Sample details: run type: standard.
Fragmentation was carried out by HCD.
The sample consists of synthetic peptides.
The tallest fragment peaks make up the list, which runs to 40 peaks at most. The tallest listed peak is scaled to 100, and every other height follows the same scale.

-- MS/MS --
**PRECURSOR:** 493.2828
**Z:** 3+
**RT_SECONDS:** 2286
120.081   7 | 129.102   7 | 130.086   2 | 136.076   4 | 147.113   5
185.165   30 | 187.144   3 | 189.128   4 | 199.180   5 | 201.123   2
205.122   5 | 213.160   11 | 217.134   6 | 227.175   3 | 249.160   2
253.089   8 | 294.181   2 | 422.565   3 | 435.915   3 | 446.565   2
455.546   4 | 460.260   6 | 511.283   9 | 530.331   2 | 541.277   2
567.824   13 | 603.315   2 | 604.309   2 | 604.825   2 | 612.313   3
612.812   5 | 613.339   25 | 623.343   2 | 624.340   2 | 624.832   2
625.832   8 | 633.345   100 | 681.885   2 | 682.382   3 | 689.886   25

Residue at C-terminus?
K = lysine.

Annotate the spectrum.
147.11 = y1 +K, 294.18 = y2 +F, 511.28 = y8(2+), 567.82 = y9(2+) +L, 633.35 = y10(2+) +M, 422.57 = y10(3+), 689.89 = y11(2+) +I, 460.26 = y11(3+), 213.16 = b2 +VI, 129.10 = y1-H2O, 130.09 = y1-NH3, 624.34 = y5-NH3, 624.83 = y10-NH3(2+), 185.17 = a2, 201.12 = internal-LS, 120.08 = Imm-F

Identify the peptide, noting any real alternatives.
VIMLHRSFLSFK
Estimated probability: 0.99